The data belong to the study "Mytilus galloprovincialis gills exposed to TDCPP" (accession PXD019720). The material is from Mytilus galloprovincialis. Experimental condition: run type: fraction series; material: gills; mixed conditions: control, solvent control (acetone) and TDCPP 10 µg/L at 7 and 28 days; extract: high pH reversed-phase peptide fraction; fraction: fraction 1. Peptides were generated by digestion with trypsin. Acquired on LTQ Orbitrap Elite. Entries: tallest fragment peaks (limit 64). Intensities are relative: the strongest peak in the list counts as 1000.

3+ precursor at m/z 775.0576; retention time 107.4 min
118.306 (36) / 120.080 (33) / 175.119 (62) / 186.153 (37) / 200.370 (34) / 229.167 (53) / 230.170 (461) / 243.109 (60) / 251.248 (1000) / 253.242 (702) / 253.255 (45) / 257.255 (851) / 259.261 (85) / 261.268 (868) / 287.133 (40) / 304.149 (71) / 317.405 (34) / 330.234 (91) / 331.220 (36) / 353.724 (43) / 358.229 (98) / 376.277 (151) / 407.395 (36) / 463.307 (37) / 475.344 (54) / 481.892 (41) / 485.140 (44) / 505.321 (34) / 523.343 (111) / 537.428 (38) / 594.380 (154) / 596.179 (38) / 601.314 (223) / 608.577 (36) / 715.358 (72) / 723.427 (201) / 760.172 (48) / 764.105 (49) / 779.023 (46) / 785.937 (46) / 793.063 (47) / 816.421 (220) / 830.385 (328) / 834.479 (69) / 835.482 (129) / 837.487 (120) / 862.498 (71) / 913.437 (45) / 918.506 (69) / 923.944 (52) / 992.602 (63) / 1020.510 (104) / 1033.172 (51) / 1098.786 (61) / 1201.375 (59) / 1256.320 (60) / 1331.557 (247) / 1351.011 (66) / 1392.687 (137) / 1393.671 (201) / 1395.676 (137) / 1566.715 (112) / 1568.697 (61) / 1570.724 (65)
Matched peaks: {"y1": 376.277, "y2": 523.343, "y3": 594.380, "y4": 723.427, "y6": 992.602, "b1": 358.229, "b3": 601.314, "b5": 715.358, "b6": 830.385, "b10": 1331.557, "y5-NH3": 862.498, "a1": 330.234, "imm(F)": 120.080, "cleaved tag": 230.170}
Sequence: [TMT6plex]-QQDGGDQEEDLREAFK[TMT6plex]
Match confidence: 99%
Competing matches: none close
Error: +0.7 ppm; Intensity explained: 26%; Protein: EF-hand domain-containing protein (MGAL_10B058419, A0A8B6FTZ1); Observed mass: 2322.151 Da